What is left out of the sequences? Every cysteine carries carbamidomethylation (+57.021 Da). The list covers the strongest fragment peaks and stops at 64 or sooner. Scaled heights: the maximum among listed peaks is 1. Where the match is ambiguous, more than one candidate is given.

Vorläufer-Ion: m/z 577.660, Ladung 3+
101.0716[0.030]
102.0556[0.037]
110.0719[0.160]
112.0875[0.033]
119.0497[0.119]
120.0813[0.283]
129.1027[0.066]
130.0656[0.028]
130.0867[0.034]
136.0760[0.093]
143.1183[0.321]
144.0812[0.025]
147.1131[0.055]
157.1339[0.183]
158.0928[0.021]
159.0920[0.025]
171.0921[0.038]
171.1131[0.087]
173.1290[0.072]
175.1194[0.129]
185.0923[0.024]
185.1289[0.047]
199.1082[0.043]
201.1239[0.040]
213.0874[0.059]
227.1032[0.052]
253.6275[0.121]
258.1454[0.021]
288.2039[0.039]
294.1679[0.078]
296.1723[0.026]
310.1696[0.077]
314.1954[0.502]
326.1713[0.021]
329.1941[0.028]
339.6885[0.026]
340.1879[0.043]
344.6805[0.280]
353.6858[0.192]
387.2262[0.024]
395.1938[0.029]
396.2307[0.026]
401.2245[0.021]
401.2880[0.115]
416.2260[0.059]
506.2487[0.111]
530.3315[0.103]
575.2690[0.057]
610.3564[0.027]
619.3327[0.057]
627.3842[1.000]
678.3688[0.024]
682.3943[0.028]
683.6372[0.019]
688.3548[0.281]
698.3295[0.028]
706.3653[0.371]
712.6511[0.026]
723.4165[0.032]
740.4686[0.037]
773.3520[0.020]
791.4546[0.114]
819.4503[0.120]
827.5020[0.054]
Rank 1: (+42.01)-SRRHPDLSIPELLR, near certain, 99%
Elemental formula: C75H127N25O22 | Cleavages seen: 8 of 13 | Protein: Afamin (AFM, P43652) | Location: 359-372 | Species: Homo sapiens | Measured neutral mass: 1729.958 Da
Fragment ions: 175.1194 y1; 288.2039 y2; 401.2880 y3; 530.3315 y4; 627.3842 y5; 314.1954 y5++; 740.4686 y6; 827.5020 y7; 723.4165 y12++; 158.0928 y1-NH3; 610.3564 y5-NH3; 102.0556 a1; 326.1713 int. PDL; 340.1879 int. IPE; 506.2487 int. RHPD; 110.0719 imm. H; 112.0875 imm. R-NH3

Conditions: The sample was obtained from Homo sapiens. Sample conditions: material: blood plasma. The method of fragmentation was HCD.